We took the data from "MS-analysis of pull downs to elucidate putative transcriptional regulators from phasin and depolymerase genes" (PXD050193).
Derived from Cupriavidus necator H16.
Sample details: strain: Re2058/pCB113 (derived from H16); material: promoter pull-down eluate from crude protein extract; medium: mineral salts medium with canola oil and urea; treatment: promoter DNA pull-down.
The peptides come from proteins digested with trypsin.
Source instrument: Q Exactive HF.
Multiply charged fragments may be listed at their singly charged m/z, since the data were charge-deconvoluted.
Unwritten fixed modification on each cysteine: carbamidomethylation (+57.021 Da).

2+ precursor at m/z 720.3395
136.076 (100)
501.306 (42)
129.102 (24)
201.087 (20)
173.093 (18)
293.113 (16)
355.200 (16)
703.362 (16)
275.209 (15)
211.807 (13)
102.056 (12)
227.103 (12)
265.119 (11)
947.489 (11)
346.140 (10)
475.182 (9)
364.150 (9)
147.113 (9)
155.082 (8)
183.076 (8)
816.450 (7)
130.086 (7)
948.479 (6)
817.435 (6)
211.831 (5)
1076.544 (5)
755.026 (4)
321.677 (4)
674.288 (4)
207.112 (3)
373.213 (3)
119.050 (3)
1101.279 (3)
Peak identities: 147.113 is y1, 275.209 is y2, 501.306 is y4, 703.362 is y6, 816.450 is y7, 947.489 is y8, 1076.544 is y9, 201.087 is b2, 364.150 is b3, 129.102 is y1-H2O, 130.086 is y1-NH3, 183.076 is b2-H2O, 346.140 is b3-H2O, 475.182 is b4-H2O, 102.056 is a1, 173.093 is a2, 227.103 is int. PE, 265.119 is int. YE-CO, 293.113 is int. YE, 355.200 is int. PEK, 136.076 is Y immonium
Best hit: EAYEMLSDPEKK
Posterior probability: 0.99
Modified residues: none | Molecular formula: C62H98N14O23S | Precursor mass error: -0.4 ppm | Cleavages seen: 8 of 11 | Protein: Chaperone protein DnaJ (dnaJ, Q0K758) | Position in protein: 55-66